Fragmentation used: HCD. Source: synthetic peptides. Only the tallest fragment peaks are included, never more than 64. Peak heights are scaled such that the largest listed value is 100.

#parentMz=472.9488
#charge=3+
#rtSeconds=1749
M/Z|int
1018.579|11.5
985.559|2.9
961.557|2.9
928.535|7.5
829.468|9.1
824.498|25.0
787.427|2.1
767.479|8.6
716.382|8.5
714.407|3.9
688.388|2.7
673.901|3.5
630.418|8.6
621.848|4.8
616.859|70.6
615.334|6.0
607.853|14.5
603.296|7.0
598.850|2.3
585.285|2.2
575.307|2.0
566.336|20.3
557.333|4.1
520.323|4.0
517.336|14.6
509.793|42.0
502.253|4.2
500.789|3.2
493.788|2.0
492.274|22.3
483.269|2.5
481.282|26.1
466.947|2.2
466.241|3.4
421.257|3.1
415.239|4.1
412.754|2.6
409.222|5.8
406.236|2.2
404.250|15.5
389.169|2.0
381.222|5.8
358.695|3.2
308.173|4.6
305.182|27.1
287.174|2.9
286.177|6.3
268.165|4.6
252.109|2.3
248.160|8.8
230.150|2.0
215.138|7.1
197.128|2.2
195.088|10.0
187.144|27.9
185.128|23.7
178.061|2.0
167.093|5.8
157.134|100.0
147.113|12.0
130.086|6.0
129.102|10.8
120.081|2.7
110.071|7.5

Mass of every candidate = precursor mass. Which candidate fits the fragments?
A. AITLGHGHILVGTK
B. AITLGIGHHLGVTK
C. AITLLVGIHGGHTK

Chosen: A (AITLGHGHILVGTK).

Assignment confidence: 99%
Ion assignments:
| m/z | ion |
|---|---|
| 157.13 | a2 |
| 616.86 | y12++ |
| 509.79 | y10++ |
| 187.14 | int(IT-CO) |
| 305.18 | y3 |
| 481.28 | y9++ |
| 824.50 | y8 |
| 185.13 | b2 |
| 566.34 | y11++ |
| 404.25 | y4 |
| 517.34 | y5 |
| 607.85 | y12-H2O++ |
| 147.11 | y1 |
| 1018.58 | y10 |
| 129.10 | y1-H2O |
| 195.09 | int(GH) |
| 248.16 | y2 |
| 630.42 | y6 |
| 767.48 | y7 |
| 110.07 | H immonium |
| 215.14 | int(IT) |
| 286.18 | b3 |
| 130.09 | y1-NH3 |
| 167.09 | int(GH-CO) |
| 409.22 | int(TLGH) |
| 308.17 | int(LGH) |
| 268.17 | b3-H2O |
| 557.33 | y11-H2O++ |
| 500.79 | y10-H2O++ |
| 421.26 | int(GHIL) |
| 961.56 | y9 |
| 287.17 | y3-H2O |
| 412.75 | y8++ |
| 252.11 | int(GHG) |
| 466.95 | p-H2O+++ |
| 197.13 | int(IT-H2O) |
| 787.43 | b8 |
| 389.17 | int(GHGH) |
| 230.15 | y2-H2O |